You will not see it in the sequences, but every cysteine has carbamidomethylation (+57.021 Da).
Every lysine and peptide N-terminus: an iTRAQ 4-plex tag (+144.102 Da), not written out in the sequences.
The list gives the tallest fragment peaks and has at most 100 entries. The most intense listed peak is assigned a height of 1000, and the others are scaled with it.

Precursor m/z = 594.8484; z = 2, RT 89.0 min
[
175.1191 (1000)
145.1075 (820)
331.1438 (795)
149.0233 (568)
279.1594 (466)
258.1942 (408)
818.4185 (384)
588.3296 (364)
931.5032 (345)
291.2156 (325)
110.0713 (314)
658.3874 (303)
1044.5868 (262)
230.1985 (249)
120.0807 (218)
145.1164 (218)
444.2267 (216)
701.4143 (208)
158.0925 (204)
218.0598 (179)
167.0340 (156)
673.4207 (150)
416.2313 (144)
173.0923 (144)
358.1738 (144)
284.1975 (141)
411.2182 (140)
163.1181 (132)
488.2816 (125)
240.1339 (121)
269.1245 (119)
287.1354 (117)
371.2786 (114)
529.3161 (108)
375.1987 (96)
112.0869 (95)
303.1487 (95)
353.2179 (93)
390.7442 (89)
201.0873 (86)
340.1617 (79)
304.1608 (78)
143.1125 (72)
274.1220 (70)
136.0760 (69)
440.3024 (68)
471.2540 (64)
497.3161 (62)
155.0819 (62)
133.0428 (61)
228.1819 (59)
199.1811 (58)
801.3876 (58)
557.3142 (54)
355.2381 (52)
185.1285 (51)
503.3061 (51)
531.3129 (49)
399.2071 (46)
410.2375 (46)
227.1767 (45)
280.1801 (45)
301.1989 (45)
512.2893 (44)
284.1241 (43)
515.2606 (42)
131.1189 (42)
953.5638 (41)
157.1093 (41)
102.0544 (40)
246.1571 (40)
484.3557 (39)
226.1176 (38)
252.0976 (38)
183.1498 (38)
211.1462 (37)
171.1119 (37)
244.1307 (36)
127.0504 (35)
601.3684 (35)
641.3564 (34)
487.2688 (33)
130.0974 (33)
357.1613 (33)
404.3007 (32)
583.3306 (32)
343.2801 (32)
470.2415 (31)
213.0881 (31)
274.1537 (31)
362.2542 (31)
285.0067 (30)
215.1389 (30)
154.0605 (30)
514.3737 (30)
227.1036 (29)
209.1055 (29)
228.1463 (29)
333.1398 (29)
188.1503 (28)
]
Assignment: LLCGLLAER
Assignment confidence: 99%
Elemental formula: C49[13C]3H93N14[15N]O14S
Cleavages seen: 8 of 8
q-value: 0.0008
Source protein: Macrophage migration inhibitory factor (MIF, P14174)
Location: 79-87
Neutral mass: 1187.682 Da
Stretches of unproven order: none
Fragment assignments:
175.1191 → y(1)
145.1075 → intact tag
331.1438 → internal LCG
258.1942 → b(1)
818.4185 → y(7)
588.3296 → b(4)
931.5032 → y(8)
658.3874 → y(6)
230.1985 → a(1)
444.2267 → internal LCGL
701.4143 → b(5)
158.0925 → y(1)-NH3
673.4207 → a(5)
358.1738 → y(3)-NH3
284.1975 → internal GLL
488.2816 → y(4)
287.1354 → y(2)-NH3
371.2786 → b(2)
375.1987 → y(3)
112.0869 → imm(R-NH3)
304.1608 → y(2)
471.2540 → y(4)-NH3
133.0428 → imm(C(cam))
801.3876 → y(7)-NH3
531.3129 → b(3)
157.1093 → y(1)-H2O
102.0544 → imm(E)
601.3684 → y(5)
641.3564 → y(6)-NH3
343.2801 → a(2)

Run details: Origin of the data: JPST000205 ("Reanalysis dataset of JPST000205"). In terms of species, the sample is from Homo sapiens. Sample conditions: strain: HCT116; material: cells; health: colorectal cancer; itraq mix: metastatic clone (116, 117) vs non-metastatic parent clone (114, 115). Digestion: trypsin. Data acquired on LTQ Orbitrap Velos.